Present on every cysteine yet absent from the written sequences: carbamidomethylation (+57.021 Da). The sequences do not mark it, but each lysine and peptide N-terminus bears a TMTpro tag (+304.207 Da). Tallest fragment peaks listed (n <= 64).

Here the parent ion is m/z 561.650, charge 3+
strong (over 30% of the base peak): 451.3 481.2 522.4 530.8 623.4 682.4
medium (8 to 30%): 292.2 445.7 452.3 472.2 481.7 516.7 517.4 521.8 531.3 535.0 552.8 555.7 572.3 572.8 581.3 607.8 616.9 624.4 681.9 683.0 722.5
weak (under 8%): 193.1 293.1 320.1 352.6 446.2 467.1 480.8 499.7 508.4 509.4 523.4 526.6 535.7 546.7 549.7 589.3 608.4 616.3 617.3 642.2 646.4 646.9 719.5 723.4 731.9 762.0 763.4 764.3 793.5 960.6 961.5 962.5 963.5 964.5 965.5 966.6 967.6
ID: FHN(+0.98)GEAVTAK
How sure: very likely, 95%
Modifications: deamidation on N3
Explained intensity: 52%
Protein match: Dipeptide-binding ABC transporter, periplasmic substrate-binding component (KY5_5211, A0A291QEU3)
Position in protein: 110-119
Species: Streptomyces formicae
Neutral mass: 1681.928 Da
Stretches of unproven order: N3-E5
Labelled peaks:
445.7 → b5^2
451.3 → y1
472.2 → b6-H2O^2
481.2 → b6^2
521.8 → b7-H2O^2
522.4 → y2
523.4 → y2 13C
530.8 → b7^2
555.7 → parent-H2O^3
572.3 → b8-H2O^2 or b2-NH3
581.3 → b8^2
589.3 → b2
616.3 → y9^2
623.4 → y3
624.4 → y3 13C
722.5 → y4
723.4 → y4 13C
793.5 → y5

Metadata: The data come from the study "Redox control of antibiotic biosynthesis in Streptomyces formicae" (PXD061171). Source organism: Streptomyces formicae. Digestion of the proteins employed trypsin. MS instrument: Orbitrap Eclipse | fragmentation: CID. The fragment scans are low resolution (about ±0.5 m/z).